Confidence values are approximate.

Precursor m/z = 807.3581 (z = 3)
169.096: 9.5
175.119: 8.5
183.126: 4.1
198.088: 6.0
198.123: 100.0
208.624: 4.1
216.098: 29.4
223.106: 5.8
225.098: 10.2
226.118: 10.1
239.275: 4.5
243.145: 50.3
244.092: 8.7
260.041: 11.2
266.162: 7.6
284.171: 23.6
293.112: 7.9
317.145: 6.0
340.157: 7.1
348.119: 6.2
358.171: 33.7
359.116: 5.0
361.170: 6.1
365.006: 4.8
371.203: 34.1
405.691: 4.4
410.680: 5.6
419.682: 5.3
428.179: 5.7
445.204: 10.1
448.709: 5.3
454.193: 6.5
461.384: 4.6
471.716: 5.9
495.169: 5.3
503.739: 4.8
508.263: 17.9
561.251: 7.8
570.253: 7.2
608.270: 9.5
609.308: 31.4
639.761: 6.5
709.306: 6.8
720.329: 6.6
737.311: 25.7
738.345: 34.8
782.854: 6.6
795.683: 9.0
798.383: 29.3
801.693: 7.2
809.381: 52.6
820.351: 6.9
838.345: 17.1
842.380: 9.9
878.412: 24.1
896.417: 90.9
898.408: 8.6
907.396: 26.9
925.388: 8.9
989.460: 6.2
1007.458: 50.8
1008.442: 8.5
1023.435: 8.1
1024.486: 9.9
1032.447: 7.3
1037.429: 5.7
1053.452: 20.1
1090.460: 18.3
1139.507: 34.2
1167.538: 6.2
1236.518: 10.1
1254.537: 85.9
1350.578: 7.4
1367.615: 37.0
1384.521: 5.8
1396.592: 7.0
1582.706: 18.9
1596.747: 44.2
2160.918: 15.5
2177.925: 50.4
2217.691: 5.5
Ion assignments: y8 = 896.417; y11 = 1254.537; y7 = 809.381; y9-17 = 1007.458; y19 = 2177.925; b2 = 243.145; y12 = 1367.615; y6 = 738.345; y10 = 1139.507; y3 = 371.203; b3 = 358.171; y5 = 609.308; int. SQ = 216.098; b6 = 737.311; y8-18 = 878.412; y2 = 284.171; b9 = 1053.452; y14 = 1582.706; y4 = 508.263; b7 = 838.345; y19-17 = 2160.918; int. HS = 225.098; y11-18 = 1236.518; b2-17 = 226.118; b4 = 445.204; y15(2+) = 842.380; y9 = 1024.486; b5 = 608.270; b8 = 925.388; int. DQ = 244.092; y18-17(2+) = 1023.435; int. YE = 293.112; y10-18(2+) = 561.251; y2-18 = 266.162; y12-17 = 1350.578; y10(2+) = 570.253; precursor-17(3+) = 801.693; b3-18 = 340.157; b12 = 1396.592; b7-18 = 820.351; y6-18 = 720.329; y14-18(2+) = 782.854; b8-18(2+) = 454.193; y6-17(2+) = 361.170; int. SQ-18 = 198.088; int. TSQ = 317.145; b4(2+) = 223.106; b4-17 = 428.179; b7-18(2+) = 410.680; int. DSYE = 495.169; b7(2+) = 419.682; y8(2+) = 448.709; y9-18(2+) = 503.739
Proposed peptide: [Carbamidomethyl]-GKDSYETSQLDDQSAETHSHK (moderate)
Observed mass: 2419.052 Da

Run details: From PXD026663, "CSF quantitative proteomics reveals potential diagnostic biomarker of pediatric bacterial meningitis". The material is from Homo sapiens. Experimental condition: material: cerebrospinal fluid. The sample was digested using trypsin. The data come from Q Exactive. Processing: isotope clusters collapsed and converted to charge 1; other peaks left as measured.